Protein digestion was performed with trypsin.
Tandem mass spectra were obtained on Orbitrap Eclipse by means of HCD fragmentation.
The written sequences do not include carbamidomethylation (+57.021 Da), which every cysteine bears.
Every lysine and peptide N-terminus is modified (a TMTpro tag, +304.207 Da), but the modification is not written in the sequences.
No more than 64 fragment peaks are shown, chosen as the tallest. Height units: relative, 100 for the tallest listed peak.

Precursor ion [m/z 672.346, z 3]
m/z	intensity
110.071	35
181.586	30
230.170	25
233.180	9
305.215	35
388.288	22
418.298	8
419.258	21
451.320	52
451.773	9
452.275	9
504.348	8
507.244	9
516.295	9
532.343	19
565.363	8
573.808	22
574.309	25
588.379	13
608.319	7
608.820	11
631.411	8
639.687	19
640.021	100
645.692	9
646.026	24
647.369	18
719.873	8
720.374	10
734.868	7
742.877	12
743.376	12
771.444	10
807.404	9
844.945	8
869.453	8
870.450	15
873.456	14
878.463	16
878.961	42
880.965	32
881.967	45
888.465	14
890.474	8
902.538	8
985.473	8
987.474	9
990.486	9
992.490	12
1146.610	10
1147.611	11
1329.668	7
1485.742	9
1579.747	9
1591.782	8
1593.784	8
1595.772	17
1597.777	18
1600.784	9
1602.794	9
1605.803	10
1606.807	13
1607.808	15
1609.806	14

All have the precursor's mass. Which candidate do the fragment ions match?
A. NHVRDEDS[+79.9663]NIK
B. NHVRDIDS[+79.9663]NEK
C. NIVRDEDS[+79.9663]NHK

Candidate C, NIVRDEDS[+79.9663]NHK. Matching b and y ions: 2 for A, 2 for B and 10 for C.

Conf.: near certain, 99%
Fragment assignments:
ion	m/z
immonium H	110.071
tag ion	305.215
b1+	419.258
y1+	451.320
b5++	451.773
b5++ M+1	452.275
a2+	504.348
b6++	516.295
b2+	532.343
b7++	573.808
b7++ M+1	574.309
y2+	588.379
b8-H3PO4++	608.319
b3+	631.411
prec-H3PO4+++	639.687
y4-H3PO4+	771.444
b5+	902.538
b7+	1146.610
b7+ M+1	1147.611
b9-H3PO4+	1329.668
y10-NH3+	1579.747